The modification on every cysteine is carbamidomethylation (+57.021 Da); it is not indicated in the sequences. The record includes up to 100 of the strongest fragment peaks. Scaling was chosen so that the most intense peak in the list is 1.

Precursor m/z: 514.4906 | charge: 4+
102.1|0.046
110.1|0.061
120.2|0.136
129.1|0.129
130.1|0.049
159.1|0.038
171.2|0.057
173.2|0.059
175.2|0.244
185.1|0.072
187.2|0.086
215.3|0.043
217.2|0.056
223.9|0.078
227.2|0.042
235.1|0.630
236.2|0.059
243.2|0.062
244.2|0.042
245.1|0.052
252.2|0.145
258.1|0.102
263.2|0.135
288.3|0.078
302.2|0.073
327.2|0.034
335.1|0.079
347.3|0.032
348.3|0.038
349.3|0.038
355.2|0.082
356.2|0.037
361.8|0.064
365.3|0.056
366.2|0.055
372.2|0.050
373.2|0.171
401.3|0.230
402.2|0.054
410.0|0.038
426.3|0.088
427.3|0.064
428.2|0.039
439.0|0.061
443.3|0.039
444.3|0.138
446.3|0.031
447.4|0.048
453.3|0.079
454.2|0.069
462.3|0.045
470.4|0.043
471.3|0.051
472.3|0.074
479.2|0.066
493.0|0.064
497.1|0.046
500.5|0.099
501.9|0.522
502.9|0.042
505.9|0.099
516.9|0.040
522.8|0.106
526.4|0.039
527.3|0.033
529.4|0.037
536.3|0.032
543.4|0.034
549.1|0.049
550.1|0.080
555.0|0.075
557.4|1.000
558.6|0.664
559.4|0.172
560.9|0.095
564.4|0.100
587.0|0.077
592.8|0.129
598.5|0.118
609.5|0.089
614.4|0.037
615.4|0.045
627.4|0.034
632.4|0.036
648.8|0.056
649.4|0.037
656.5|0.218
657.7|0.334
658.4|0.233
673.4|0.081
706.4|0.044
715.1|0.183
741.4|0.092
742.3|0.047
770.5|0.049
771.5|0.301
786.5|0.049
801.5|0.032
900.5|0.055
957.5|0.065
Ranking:
#1 DFLNHNPTNPSWADRDR, almost certain
Modifications: none
Molecular formula: C88H127N29O29
Theoretical neutral mass: 2053.9354 Da
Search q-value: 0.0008
Measured neutral mass: 2053.933 Da
Order taken from the database: D1-F2, P10-W12, A13-D14, R15-D16
Assignments:
175.2: y(1)
446.3: y(3)
632.4: y(5)
501.9: y(8)^2+
373.2: y(9)^3+
609.5: y(10)^2+
657.7: y(11)^2+
715.1: y(12)^2+
522.8: y(13)^3+
560.9: y(14)^3+
598.5: y(15)^3+
263.2: b(2)
627.4: b(5)
741.4: b(6)
235.1: a(2)
110.1: H immonium
120.2: F immonium
159.1: W immonium
742.3: b(6) isotope

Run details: Species of origin: Salmonella phage SPN3US. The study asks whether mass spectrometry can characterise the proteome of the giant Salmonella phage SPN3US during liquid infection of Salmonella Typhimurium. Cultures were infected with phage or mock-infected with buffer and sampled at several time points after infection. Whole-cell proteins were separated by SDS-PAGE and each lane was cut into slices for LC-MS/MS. Experimental condition: material: cells; medium: M9CA medium with glucose. Protease used: trypsin. The mass spectrometer was Orbitrap Fusion Lumos. Fragments were measured at unit resolution, so match them within 0.5 m/z.